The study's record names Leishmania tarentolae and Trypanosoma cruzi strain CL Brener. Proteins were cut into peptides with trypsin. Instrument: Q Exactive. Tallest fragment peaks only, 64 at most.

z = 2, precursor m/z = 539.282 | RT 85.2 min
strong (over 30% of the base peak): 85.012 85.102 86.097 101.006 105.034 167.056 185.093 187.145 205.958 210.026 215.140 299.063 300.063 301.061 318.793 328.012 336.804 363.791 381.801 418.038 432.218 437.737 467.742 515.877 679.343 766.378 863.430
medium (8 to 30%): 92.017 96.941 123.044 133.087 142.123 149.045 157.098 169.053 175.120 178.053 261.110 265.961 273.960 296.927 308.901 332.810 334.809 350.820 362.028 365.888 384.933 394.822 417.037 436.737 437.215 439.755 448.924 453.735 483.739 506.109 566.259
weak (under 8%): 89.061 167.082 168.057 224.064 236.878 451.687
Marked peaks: y1 (175.120); y3 (437.215); y4 (566.259); y5 (679.343); y6 (766.378); y7 (863.430); y7^2+ (432.218); b2 (215.140); a2 (187.145); imm. L/I (86.097)
Peptide: ITPSIEFDR
Confidence in the match: 99%
Chemical formula: C48H76N12O16; Intensity explained: 26%; Bond coverage: 6 of 8; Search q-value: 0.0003; Source protein: Large ribosomal subunit protein uL4m (Tc00.1047053504149.130, Q4DUP9); Taxon: Trypanosoma cruzi; Residues the ladder does not order: I1-T2, F7-D8